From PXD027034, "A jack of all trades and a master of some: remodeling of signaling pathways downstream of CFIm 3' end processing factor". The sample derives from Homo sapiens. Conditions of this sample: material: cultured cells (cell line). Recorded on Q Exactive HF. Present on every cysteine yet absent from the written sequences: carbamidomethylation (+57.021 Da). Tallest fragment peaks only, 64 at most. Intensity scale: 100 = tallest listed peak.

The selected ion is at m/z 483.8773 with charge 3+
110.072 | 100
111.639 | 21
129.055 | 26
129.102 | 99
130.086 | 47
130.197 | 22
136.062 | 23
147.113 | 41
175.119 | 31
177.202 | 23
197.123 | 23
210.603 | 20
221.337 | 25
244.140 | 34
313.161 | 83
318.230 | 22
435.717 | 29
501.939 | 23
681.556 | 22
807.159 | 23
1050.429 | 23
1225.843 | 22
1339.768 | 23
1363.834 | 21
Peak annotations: none made
Interpretation: no confident match
Observed mass: 1448.610 Da